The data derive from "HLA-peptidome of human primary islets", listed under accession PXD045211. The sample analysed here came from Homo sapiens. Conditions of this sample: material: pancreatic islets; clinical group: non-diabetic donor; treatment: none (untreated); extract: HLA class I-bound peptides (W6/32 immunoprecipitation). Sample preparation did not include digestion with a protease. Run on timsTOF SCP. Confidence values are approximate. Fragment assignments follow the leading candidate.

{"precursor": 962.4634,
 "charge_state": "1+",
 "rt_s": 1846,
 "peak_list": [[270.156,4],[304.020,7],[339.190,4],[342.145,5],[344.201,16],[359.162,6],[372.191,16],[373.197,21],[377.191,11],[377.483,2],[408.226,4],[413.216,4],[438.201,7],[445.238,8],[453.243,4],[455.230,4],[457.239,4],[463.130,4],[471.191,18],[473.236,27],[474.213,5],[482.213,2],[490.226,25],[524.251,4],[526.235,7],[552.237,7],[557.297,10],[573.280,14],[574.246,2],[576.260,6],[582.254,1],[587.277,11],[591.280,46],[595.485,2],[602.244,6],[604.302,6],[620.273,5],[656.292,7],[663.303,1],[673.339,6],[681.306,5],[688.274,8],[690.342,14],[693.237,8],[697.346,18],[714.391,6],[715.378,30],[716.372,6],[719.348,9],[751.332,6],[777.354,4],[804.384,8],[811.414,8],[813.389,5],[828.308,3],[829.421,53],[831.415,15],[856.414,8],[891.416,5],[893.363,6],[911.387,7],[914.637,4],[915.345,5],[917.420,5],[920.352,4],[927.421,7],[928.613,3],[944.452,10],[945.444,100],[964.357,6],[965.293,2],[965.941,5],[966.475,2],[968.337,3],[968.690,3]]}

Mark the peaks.
945.44 = precursor-NH3+; 829.42 = b8+; 591.28 = y5+; 715.38 = b7+; 473.24 = b5+; 490.23 = y4+; 372.19 = b4+; 690.34 = y6+; 587.28 = b6+; 944.45 = precursor-H2O+; 804.38 = y7+; 811.41 = b8-H2O+; 445.24 = a5+; 716.37 = b7+ isotope; 891.42 = y8+; 455.23 = b5-H2O+; 574.25 = y5-NH3+

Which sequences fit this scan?
ASNVTNKND [99%]

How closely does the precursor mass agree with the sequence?
The calculated m/z equals 962.4538; accordingly, the error equals +10.0 ppm.

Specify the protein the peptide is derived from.
RNA-binding protein Raly (RALY, Q9UKM9), residues 7 to 15.